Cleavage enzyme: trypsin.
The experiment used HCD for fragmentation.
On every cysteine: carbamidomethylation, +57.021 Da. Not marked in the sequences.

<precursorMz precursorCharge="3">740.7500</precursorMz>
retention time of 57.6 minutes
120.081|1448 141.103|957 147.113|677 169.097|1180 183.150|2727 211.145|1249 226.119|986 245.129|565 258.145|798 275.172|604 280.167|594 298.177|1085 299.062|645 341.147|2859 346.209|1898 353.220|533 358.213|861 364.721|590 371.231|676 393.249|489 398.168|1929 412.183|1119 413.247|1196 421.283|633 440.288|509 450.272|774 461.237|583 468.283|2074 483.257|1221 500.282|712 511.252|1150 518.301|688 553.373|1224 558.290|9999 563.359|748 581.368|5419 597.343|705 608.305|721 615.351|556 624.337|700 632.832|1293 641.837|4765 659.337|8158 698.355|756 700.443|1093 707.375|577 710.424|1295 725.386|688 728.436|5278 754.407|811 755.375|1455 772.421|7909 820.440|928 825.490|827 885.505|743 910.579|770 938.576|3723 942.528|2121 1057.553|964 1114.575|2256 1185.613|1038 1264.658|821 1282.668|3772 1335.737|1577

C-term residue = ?
Lysine (K).

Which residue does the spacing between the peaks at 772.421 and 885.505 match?
The separation is 113.084, consistent with leucine or isoleucine (L/I) at residue mass 113.084.

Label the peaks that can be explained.
120.081 [imm(F)], 141.103 [internal PA-CO], 147.113 [y1], 169.097 [internal PA], 183.150 [a2], 211.145 [b2], 226.119 [internal PAG], 245.129 [internal FP], 258.145 [y2-NH3], 275.172 [y2], 280.167 [b3-H2O], 298.177 [b3], 341.147 [internal PAGD], 346.209 [y3], 358.213 [internal IFP], 371.231 [internal ISLG], 393.249 [b4-H2O], 398.168 [internal PAGDG], 412.183 [internal PDAQ], 440.288 [a5], 450.272 [b5-H2O], 461.237 [y4], 468.283 [b5], 511.252 [internal PAGDGL], 553.373 [a6], 558.290 [y5], 563.359 [b6-H2O], 581.368 [b6], 632.832 [y13-H2O^2+], 641.837 [y13^2+], 659.337 [y6], 700.443 [a7], 710.424 [b7-H2O], 728.436 [b7], 754.407 [y7-H2O], 772.421 [y7], 820.440 [y16^2+], 825.490 [b8], 885.505 [y8], 910.579 [a9], 938.576 [b9], 942.528 [y9], 1057.553 [y10], 1114.575 [y11], 1185.613 [y12], 1264.658 [y13-H2O], 1282.668 [y13], 1335.737 [b14]

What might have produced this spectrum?
PISLGIFPLPAGDGLLTPDAQK
Confidence: almost certain
Lower-ranked matches: none